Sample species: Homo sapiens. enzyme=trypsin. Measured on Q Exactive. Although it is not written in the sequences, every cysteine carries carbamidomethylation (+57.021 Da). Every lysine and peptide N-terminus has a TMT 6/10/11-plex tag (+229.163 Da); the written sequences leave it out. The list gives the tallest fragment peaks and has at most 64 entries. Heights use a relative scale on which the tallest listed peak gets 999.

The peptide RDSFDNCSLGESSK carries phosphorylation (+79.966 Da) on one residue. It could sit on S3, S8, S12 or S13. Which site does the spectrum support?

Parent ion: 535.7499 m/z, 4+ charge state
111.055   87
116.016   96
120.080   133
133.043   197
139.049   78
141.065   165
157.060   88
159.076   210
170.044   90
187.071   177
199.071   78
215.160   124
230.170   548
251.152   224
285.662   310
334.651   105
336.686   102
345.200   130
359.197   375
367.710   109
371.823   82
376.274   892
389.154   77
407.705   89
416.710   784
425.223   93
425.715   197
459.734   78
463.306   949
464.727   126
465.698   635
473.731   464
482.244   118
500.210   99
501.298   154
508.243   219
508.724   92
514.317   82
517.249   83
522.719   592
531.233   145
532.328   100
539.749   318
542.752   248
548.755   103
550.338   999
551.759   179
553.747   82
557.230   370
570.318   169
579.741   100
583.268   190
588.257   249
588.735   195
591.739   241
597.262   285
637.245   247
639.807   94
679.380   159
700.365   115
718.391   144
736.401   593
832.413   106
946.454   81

Placement on S3 fits b3^2 at 334.651, b5^2 at 465.698 and b6^2 at 522.719; placement on S8 does not. b5^2 at 465.698, y3 at 550.338 and y5 at 736.401 can be explained by S3 but not by S12. The evidence from y2 at 463.306, b5^2 at 465.698 and y3 at 550.338 fits S3 and not S13. The site turns out to be S3: RDS(+79.97)FDNCSLGESSK.

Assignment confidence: near certain
Ions assigned: Imm-F (120.08) | Imm-C(cam) (133.04) | internal GE-CO (159.08) | internal GE (187.07) | intact tag (230.17) | b2^2 (251.15) | b3-H3PO4^2 (285.66) | b3^2 (334.65) | b4-H3PO4^2 (359.20) | y1 (376.27) | b5-H3PO4^2 (416.71) | y2 (463.31) | b5^2 (465.70) | b6-H3PO4^2 (473.73) | b2 (501.30) | b6^2 (522.72) | y3-H2O (532.33) | y3 (550.34) | b7-H3PO4^2 (553.75) | b3-H3PO4 (570.32) | b8-H3PO4^2 (597.26) | b8-H2O^2 (637.25) | y4 (679.38) | y5-H2O (718.39) | y5 (736.40) | b5-H3PO4 (832.41) | b6-H3PO4 (946.45)